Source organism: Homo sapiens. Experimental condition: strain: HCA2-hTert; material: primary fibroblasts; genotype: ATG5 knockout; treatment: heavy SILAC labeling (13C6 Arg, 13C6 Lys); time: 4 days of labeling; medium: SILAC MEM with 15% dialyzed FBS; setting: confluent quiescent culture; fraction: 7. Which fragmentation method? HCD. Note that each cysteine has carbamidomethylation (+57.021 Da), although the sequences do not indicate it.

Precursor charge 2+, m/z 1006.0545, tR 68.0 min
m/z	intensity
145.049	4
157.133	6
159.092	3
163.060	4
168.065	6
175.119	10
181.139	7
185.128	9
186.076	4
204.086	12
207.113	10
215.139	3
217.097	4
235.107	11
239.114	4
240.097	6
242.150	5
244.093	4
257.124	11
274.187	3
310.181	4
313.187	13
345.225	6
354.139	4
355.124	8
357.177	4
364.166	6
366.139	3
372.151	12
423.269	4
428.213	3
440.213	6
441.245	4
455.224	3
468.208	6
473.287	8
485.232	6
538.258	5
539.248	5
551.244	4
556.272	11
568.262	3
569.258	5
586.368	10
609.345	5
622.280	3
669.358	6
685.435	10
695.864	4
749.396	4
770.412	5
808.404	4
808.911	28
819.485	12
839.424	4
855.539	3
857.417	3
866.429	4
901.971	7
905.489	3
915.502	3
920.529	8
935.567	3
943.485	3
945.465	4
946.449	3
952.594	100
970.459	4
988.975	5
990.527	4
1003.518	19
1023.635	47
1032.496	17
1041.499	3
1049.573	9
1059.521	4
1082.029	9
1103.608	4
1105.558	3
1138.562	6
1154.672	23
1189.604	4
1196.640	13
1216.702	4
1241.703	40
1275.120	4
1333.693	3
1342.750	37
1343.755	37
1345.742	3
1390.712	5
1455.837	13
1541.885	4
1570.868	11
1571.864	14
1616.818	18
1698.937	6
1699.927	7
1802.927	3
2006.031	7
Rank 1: ALQQDLTSMAPGLVIQAVR
Probability correct: 0.99
Precursor error: +0.6 ppm; Intensity explained: 57%; Source protein: Erlin-2 (ERLIN2, O94905); Position in protein: 151-169; Taxon: Homo sapiens; Precursor neutral mass: 2010.094 Da
Identified fragments:
* 175.119 = y1
* 274.187 = y2
* 345.225 = y3
* 473.287 = y4
* 586.368 = y5
* 685.435 = y6
* 855.539 = y8
* 952.594 = y9
* 1023.635 = y10
* 1154.672 = y11
* 1241.703 = y12
* 1342.750 = y13
* 1455.837 = y14
* 1570.868 = y15
* 185.128 = b2
* 313.187 = b3
* 441.245 = b4
* 556.272 = b5
* 669.358 = b6
* 770.412 = b7
* 1059.521 = b10
* 935.567 = y9-NH3
* 905.489 = y17-NH3++
* 538.258 = b5-H2O
* 539.248 = b5-NH3
* 839.424 = b8-H2O
* 970.459 = b9-H2O
* 1041.499 = b10-H2O
* 1138.562 = b11-H2O
* 157.133 = a2
* 215.139 = internal LT
* 242.150 = internal LQ
* 244.093 = internal QD
* 257.124 = internal QQ
* 357.177 = internal QDL
* 372.151 = internal QQD
* 485.232 = internal LQQD
* 1343.755 = y13 iso1
* 1571.864 = y15 iso1